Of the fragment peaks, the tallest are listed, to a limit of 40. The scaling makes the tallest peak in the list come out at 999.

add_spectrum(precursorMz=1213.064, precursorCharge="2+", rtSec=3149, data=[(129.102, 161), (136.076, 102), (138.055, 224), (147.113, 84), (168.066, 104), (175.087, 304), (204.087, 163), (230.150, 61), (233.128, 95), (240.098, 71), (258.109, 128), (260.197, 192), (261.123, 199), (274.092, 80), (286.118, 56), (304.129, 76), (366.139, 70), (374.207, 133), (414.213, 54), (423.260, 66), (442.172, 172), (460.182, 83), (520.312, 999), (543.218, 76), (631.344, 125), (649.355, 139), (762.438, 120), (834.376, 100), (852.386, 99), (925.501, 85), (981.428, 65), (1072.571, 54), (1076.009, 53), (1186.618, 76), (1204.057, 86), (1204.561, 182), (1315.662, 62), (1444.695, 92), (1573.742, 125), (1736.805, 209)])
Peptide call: EQW[+15.9949]TKYEEENFYLEPYLK (0.90)
PTMs: oxidation on W3 | Elemental formula: C114H157N23O36 | Intensity explained: 82% | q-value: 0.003 | Species: Homo sapiens | Measured neutral mass: 2424.113 Da
Peak identities: y4 (520.31) | y13 (1736.81) | internal PY (261.12) | y2 (260.20) | prec-17^2+ (1204.56) | b3-18 (442.17) | y1-18 (129.10) | y5 (649.36) | internal PYL (374.21) | b2 (258.11) | y12 (1573.74) | y5-18 (631.34) | y6 (762.44) | imm. Y (136.08) | b6-18 (834.38) | b6 (852.39) | internal PY-28 (233.13) | y11 (1444.70) | prec-18^2+ (1204.06) | y7 (925.50) | y1 (147.11) | b3 (460.18) | y9 (1186.62) | internal W[+15.9949]T (304.13) | b4-18 (543.22) | b2-18 (240.10) | y3 (423.26) | b7 (981.43) | y10 (1315.66) | internal TK (230.15) | internal W[+15.9949]T-18 (286.12) | y8 (1072.57) | y16-17^2+ (1076.01)

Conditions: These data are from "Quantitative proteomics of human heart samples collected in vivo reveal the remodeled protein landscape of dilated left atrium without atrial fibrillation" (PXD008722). The sample was taken from Homo sapiens. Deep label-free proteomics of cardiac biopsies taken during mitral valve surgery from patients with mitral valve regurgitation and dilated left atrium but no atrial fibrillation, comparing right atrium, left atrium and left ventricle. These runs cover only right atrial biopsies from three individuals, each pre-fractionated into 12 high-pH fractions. Conditions of this sample: material: right atrium biopsy; clinical group: mitral valve regurgitation; fraction: 10. Peptides were generated by digestion with trypsin. Spectra were recorded on Q Exactive using HCD fragmentation.